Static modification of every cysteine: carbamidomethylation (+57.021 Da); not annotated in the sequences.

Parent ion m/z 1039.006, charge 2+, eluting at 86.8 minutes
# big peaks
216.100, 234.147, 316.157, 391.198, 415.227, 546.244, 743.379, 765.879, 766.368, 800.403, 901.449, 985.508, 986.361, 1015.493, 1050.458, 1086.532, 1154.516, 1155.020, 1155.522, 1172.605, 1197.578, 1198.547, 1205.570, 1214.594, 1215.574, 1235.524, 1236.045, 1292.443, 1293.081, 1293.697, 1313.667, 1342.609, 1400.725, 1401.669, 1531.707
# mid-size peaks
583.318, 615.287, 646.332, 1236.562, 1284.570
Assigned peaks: 234.147 = y2 +SK | 646.332 = y5 +PWE | 743.379 = y6 +P | 800.403 = y7 +G | 901.449 = y8 +T | 1015.493 = y9 +N | 1086.532 = y10 +A | 1214.594 = y11 +Q | 1313.667 = y12 +V | 766.368 = y14^2 +MS | 415.227 = b4 | 1197.578 = y11-17
ID: VSLDMMSVQANTGPPWESK
P(correct): 99%
Competing matches: none in contention
PTMs: none
Formula: C89H141N23O30S2
Monoisotopic mass: 2075.9656 Da
Matched intensity: 34%
Bond coverage: 11 of 18
Protein: Protein O-glucosyltransferase 2 (POGLUT2, Q6UW63)
Location: 283-301
Protein's organism: Homo sapiens
Measured neutral mass: 2075.997 Da
Stretches of unproven order: V1-D4, M6-S7, P15-E17, S18-K19

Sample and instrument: Sample species: Homo sapiens. The sample: strain: HK-2; material: cells; treatment: sodium oxalate. Protein cleavage by trypsin. Fragment spectra were generated by HCD and measured on Q Exactive.